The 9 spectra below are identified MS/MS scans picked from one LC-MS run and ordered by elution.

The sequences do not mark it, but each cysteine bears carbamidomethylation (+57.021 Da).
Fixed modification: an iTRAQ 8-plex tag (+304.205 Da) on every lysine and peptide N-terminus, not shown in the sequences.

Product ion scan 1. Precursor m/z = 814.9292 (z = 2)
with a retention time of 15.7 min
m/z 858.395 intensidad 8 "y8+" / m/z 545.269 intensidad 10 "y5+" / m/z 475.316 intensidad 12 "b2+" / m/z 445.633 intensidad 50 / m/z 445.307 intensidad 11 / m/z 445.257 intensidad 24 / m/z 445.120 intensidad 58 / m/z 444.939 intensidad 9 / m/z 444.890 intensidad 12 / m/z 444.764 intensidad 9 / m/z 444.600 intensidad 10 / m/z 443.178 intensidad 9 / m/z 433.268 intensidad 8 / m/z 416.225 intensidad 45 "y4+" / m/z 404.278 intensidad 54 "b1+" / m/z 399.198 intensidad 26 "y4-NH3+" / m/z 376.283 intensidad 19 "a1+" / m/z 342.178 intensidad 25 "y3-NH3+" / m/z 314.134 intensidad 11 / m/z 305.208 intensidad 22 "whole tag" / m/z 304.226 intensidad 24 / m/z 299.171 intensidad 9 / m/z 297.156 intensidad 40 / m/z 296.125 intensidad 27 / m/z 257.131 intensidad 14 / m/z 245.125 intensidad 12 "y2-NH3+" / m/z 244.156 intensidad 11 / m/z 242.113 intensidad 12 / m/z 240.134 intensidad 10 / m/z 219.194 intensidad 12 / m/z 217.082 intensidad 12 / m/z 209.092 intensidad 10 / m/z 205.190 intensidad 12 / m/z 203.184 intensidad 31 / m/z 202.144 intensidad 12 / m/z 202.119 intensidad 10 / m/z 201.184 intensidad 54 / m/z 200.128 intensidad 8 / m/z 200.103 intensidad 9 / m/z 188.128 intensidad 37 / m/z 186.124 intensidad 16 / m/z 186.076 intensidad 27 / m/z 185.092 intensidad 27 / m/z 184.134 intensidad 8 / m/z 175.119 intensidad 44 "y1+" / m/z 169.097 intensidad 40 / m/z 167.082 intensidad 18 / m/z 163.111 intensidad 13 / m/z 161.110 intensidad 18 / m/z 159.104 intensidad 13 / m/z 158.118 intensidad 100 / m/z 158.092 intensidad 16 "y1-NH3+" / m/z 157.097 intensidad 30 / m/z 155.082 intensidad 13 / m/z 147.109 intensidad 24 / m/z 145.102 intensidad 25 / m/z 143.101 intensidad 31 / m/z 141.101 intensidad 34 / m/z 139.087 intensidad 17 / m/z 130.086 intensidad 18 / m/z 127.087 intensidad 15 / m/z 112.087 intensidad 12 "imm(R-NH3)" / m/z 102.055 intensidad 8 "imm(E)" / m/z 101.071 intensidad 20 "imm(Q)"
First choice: VAPAQPSEEGPSR
Assignment confidence: almost certain
Elemental formula: C62[13C]7H113N20[15N]O24 | Error: -2.1 ppm | Share of listed intensity explained: 24% | Backbone bonds with an ion: 6 of 12

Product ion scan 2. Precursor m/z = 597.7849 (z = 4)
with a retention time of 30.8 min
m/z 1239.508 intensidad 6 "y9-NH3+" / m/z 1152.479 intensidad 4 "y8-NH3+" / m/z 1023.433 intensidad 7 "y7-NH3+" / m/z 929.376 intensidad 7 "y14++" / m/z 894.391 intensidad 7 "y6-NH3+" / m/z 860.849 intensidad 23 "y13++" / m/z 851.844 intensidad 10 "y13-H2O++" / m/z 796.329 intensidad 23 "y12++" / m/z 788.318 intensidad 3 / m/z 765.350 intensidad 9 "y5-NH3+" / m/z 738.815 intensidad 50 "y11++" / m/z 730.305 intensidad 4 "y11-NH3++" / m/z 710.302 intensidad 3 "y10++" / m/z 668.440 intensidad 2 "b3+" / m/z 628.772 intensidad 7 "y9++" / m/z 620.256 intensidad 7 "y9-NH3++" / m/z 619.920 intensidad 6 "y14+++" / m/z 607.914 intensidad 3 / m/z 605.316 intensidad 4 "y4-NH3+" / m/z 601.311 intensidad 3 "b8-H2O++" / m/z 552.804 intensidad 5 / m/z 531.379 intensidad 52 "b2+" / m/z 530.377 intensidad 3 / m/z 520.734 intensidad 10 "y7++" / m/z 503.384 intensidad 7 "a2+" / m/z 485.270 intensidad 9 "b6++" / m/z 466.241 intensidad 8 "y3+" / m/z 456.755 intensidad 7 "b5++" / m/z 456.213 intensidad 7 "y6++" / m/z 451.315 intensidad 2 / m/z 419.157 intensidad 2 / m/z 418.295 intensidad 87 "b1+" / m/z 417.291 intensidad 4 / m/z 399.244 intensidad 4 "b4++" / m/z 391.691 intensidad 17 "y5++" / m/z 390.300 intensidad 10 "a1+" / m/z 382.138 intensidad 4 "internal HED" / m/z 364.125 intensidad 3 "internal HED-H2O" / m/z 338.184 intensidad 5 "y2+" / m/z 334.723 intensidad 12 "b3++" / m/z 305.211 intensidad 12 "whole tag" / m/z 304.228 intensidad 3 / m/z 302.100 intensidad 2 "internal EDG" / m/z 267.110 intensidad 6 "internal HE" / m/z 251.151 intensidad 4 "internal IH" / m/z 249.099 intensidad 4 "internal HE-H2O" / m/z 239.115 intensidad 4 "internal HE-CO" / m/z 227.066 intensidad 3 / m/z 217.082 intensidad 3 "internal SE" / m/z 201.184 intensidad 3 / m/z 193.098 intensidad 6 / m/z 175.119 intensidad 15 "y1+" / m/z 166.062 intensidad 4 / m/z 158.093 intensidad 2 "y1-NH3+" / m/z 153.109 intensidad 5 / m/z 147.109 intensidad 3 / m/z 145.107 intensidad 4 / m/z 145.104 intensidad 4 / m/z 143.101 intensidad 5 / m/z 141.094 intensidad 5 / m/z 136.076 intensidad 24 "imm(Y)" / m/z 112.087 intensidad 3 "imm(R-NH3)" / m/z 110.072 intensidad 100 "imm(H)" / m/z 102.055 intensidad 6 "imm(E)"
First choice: IIHEDGYSEEECRQYR
Assignment confidence: almost certain
Elemental formula: C94[13C]7H154N29[15N]O35S | Error: -0.6 ppm | Share of listed intensity explained: 90% | Backbone bonds with an ion: 13 of 15

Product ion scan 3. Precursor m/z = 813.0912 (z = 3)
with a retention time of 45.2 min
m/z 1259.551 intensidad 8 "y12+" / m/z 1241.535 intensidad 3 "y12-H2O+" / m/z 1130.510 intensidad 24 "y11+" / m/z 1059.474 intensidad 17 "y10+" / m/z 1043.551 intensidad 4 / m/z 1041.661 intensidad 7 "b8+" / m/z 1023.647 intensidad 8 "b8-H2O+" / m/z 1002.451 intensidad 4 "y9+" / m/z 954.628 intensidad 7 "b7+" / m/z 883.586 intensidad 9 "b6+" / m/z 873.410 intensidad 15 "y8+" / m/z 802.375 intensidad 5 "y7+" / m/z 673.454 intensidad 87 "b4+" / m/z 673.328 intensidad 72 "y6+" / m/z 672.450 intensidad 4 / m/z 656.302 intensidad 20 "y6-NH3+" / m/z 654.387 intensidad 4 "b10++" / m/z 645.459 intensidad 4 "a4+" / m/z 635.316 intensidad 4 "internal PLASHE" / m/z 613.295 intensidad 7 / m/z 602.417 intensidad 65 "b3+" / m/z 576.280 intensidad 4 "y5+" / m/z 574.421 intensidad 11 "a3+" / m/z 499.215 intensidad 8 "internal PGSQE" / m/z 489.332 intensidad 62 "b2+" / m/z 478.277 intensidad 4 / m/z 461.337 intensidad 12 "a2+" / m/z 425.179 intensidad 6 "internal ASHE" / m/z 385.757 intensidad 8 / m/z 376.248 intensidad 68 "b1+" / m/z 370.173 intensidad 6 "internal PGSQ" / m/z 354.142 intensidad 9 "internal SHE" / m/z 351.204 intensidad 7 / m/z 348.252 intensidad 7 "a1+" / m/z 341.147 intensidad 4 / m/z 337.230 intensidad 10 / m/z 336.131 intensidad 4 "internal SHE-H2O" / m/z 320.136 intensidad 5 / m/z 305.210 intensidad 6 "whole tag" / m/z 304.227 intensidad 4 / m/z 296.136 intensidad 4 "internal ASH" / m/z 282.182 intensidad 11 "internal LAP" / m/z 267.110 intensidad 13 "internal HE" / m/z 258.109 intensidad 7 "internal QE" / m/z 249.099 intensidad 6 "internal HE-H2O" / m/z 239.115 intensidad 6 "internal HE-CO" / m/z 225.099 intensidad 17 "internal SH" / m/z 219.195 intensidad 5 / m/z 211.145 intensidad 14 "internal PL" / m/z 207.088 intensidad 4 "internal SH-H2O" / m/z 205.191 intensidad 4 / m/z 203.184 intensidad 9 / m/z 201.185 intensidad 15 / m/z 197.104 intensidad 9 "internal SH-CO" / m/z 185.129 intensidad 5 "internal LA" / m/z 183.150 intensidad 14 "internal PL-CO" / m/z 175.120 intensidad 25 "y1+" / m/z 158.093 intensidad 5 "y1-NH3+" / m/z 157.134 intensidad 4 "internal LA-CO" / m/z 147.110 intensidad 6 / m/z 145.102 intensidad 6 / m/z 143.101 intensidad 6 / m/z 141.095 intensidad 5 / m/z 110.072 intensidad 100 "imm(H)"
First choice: ALLAPLASHEAGEAEPGSQER
Assignment confidence: almost certain
Elemental formula: C97[13C]7H169N30[15N]O36 | Error: -1.4 ppm | Share of listed intensity explained: 88% | Backbone bonds with an ion: 16 of 20

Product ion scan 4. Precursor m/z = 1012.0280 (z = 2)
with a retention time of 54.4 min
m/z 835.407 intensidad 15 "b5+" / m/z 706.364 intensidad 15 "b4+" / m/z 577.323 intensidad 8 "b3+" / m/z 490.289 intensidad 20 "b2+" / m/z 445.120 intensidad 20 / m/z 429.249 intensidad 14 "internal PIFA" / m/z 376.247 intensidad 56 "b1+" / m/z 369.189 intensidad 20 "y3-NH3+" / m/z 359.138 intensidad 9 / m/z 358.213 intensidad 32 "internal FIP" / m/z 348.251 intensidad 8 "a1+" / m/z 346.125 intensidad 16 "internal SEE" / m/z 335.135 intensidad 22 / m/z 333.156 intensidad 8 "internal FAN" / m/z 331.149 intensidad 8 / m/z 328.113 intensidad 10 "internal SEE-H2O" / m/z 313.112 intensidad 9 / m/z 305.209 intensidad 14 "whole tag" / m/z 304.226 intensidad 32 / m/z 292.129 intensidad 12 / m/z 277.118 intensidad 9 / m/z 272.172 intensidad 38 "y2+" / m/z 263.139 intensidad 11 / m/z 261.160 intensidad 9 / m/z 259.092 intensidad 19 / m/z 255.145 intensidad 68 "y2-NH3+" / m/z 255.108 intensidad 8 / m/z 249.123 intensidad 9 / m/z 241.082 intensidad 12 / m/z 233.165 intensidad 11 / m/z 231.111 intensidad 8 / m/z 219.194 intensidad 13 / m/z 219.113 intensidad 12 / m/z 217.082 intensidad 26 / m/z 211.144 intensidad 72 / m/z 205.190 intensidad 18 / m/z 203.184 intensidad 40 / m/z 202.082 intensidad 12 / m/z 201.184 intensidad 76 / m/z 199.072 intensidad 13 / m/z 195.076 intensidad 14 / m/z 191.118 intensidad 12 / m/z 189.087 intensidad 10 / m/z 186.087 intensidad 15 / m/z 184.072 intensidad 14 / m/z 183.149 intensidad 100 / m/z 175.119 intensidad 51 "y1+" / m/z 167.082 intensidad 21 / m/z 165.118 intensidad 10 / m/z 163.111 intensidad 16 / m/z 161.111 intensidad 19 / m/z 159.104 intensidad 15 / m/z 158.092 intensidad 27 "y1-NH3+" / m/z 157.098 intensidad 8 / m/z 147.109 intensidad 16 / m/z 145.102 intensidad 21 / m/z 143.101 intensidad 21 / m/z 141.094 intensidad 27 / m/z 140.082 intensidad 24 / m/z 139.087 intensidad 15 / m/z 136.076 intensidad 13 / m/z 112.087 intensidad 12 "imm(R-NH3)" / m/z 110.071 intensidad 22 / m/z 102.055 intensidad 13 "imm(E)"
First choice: ANSEEFIPIFANNPR
Assignment confidence: almost certain
Elemental formula: C84[13C]7H139N24[15N]O27 | Error: -3.1 ppm | Share of listed intensity explained: 33% | Backbone bonds with an ion: 7 of 14

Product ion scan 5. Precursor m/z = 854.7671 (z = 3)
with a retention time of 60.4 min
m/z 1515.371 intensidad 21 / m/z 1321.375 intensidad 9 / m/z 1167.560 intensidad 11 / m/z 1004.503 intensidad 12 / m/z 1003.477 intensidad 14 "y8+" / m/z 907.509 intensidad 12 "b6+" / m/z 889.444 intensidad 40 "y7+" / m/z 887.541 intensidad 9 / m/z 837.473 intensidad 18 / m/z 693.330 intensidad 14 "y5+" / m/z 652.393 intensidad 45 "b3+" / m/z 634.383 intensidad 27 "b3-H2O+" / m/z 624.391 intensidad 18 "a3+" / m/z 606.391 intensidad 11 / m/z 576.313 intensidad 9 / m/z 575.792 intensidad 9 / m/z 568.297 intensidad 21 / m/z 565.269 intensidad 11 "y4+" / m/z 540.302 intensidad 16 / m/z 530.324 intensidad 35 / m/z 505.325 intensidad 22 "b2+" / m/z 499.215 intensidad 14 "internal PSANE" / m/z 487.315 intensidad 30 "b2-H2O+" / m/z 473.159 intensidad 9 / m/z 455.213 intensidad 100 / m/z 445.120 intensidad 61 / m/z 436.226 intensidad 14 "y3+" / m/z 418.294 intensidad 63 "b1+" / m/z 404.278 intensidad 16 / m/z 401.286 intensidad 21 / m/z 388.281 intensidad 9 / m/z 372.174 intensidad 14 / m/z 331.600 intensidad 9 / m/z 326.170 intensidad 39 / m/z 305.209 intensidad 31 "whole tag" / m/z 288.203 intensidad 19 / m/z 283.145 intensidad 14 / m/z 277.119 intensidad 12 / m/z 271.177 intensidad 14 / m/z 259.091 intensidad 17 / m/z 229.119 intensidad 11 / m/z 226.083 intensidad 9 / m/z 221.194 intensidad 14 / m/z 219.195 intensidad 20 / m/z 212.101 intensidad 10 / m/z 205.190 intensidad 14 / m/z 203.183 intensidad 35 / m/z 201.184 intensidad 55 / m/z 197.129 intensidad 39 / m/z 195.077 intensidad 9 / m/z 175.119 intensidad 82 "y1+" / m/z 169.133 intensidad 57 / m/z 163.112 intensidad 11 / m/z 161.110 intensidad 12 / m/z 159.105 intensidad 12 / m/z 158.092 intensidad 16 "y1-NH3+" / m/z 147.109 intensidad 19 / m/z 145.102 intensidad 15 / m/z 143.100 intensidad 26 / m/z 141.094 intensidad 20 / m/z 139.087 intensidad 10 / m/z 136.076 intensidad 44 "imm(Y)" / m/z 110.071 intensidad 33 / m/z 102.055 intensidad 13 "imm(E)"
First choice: ISFPSANEVFYNPVQEFNR
Assignment confidence: almost certain
Elemental formula: C111[13C]7H172N29[15N]O34 | Error: -2.4 ppm | Share of listed intensity explained: 34% | Backbone bonds with an ion: 10 of 18

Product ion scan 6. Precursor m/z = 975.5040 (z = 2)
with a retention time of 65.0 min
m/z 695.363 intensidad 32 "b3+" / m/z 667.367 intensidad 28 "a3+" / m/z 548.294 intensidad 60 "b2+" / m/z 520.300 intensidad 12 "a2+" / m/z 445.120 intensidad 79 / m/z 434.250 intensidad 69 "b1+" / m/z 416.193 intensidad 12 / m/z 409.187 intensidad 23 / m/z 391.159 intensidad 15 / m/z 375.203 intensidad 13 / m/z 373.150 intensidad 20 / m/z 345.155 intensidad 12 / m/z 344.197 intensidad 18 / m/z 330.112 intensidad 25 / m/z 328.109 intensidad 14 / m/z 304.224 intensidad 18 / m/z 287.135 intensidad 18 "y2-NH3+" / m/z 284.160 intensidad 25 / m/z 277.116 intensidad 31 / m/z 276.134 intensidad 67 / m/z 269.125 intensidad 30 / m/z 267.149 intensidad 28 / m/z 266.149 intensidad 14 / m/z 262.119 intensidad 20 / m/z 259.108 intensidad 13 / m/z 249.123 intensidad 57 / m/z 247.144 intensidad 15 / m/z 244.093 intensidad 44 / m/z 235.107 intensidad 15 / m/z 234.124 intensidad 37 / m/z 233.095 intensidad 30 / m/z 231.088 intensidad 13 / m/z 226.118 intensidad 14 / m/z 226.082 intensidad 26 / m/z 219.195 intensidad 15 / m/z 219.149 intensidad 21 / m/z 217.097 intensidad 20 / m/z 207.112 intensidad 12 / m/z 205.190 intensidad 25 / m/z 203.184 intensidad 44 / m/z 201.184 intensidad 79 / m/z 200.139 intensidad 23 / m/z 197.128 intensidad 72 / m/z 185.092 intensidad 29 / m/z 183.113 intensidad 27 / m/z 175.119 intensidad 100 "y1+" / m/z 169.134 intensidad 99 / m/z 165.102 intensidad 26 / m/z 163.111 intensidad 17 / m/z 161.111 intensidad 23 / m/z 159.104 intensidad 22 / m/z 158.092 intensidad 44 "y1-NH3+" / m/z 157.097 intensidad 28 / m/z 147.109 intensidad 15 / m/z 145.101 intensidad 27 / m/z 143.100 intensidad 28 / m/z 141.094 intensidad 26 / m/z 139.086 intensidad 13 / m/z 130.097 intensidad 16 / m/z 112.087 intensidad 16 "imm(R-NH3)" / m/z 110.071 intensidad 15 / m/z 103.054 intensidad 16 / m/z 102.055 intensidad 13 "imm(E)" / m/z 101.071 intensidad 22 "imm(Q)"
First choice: ENFFQVFSPVFER
Assignment confidence: highly likely
Elemental formula: C86[13C]7H132N21[15N]O24 | Error: -2.8 ppm | Share of listed intensity explained: 22% | Backbone bonds with an ion: 4 of 12

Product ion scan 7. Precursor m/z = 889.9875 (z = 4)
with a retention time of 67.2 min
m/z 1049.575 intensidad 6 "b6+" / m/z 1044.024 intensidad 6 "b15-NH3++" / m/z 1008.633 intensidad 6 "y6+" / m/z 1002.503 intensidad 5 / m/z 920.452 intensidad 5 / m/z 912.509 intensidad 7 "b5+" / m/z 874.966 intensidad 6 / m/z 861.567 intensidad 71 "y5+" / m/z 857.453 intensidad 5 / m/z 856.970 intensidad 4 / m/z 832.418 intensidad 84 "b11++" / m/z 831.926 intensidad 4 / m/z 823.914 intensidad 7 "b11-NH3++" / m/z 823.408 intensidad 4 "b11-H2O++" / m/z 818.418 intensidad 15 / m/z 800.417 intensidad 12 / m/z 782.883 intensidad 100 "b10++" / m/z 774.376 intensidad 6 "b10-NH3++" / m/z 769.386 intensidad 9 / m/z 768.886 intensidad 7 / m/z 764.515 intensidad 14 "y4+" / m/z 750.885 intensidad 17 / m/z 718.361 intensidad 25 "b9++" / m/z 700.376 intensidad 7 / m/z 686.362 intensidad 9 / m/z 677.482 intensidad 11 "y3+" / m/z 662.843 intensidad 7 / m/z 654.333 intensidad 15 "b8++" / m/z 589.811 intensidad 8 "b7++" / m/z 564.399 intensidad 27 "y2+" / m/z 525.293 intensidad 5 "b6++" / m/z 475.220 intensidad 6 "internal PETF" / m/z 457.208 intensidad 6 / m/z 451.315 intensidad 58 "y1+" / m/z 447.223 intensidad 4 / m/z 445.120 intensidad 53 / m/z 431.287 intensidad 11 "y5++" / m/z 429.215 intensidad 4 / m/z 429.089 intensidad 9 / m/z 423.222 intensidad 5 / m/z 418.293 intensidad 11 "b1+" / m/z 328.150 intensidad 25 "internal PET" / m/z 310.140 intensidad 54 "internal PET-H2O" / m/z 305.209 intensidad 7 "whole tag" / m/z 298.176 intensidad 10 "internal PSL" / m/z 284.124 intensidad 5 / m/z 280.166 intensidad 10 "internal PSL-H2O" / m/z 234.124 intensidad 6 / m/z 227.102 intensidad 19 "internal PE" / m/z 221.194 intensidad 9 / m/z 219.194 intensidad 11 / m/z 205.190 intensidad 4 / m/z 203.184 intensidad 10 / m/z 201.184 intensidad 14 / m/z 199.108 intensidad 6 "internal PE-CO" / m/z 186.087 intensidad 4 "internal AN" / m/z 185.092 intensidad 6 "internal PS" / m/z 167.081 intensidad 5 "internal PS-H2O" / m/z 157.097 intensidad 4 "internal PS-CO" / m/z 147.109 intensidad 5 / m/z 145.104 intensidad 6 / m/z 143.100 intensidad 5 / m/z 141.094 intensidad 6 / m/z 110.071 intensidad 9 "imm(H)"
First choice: IM[Oxidation]LSFHEEQEVLPETFLANFPSLIK
Assignment confidence: almost certain
Elemental formula: C151[13C]14H258N36[15N]2O46S | Error: +1.7 ppm | Share of listed intensity explained: 70% | Backbone bonds with an ion: 14 of 24

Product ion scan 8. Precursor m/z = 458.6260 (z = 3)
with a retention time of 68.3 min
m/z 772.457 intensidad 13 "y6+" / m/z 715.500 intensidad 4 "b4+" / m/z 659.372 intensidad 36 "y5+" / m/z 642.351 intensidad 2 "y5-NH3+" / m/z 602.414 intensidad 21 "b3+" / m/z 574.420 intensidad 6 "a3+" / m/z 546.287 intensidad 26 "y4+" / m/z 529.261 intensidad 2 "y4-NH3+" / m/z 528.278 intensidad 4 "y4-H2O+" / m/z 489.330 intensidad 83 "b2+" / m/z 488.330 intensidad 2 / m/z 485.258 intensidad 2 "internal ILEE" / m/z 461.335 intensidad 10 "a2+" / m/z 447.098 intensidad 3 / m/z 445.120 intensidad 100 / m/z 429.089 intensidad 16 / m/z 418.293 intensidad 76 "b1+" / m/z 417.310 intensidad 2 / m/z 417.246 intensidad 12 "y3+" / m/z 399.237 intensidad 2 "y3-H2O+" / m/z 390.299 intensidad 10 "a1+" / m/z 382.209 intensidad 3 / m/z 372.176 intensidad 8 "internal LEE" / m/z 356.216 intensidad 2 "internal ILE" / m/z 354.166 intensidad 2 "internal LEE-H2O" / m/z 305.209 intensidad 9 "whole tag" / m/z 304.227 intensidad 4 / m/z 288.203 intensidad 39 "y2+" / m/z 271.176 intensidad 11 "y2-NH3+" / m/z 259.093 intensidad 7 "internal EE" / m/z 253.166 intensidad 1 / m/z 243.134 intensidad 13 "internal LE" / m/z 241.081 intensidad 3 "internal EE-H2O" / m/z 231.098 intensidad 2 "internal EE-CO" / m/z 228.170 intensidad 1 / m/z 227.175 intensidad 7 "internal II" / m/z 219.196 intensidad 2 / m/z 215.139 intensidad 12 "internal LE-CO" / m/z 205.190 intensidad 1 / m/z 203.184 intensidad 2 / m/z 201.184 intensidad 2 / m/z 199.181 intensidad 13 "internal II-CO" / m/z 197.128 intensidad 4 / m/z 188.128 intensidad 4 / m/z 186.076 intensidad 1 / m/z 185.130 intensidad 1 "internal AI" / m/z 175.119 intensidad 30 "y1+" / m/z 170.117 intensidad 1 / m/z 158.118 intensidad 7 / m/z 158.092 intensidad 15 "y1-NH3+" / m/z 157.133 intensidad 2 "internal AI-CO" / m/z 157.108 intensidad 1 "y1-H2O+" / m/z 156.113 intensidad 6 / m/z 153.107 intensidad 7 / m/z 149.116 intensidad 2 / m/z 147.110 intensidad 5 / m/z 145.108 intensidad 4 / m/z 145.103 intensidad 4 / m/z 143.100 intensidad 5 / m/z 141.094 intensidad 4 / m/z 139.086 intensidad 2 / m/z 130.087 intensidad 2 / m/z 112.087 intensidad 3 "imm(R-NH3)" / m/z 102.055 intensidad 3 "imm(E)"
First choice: LAIILEELR
Assignment confidence: almost certain
Elemental formula: C56[13C]7H112N15[15N]O17 | Error: -2.5 ppm | Share of listed intensity explained: 71% | Backbone bonds with an ion: 8 of 8

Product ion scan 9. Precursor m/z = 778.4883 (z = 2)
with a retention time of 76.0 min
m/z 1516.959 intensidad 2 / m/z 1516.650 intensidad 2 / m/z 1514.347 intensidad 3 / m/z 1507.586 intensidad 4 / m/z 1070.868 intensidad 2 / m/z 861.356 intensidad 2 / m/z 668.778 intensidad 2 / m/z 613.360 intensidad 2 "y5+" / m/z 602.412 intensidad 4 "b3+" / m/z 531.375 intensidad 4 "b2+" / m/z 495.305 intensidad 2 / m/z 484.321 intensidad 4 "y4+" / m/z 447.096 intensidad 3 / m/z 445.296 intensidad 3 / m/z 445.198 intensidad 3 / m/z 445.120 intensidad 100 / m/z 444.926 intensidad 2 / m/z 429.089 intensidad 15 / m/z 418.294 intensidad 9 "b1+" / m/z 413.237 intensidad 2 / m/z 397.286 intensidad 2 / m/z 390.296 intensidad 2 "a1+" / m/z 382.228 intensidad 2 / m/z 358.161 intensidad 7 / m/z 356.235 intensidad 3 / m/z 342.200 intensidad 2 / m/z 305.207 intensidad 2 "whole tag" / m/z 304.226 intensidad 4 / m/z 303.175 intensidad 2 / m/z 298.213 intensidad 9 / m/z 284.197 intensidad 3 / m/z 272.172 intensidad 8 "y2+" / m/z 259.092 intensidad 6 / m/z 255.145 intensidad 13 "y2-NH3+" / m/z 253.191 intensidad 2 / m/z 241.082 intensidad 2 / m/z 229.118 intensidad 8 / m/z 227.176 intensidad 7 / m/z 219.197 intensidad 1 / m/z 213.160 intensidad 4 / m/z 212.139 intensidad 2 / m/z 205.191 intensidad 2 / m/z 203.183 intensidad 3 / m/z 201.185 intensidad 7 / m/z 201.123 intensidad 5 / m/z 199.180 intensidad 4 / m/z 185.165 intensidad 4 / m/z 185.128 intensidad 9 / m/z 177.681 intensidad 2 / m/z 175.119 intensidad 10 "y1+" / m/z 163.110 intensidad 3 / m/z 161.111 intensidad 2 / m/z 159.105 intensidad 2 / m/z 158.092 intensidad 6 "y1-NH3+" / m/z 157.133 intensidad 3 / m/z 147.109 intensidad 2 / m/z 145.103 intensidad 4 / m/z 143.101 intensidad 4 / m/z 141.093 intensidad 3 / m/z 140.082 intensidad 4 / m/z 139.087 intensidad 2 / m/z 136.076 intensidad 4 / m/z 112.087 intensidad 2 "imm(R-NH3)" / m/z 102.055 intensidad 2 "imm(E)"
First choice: LLALVEEVLPR
Assignment confidence: almost certain
Elemental formula: C65[13C]7H126N17[15N]O19 | Error: -2.0 ppm | Share of listed intensity explained: 19% | Backbone bonds with an ion: 7 of 10

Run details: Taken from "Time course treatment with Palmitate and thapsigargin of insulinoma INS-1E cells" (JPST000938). Sample source (organism): Rattus rattus. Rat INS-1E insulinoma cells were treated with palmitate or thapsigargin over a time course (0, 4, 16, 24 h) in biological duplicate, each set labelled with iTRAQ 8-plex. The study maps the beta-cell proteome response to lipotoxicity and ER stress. Sample details: material: INS-1E insulinoma cells; strain: INS-1E. The protease used was trypsin. Data were collected with HCD fragmentation on LTQ Orbitrap Velos.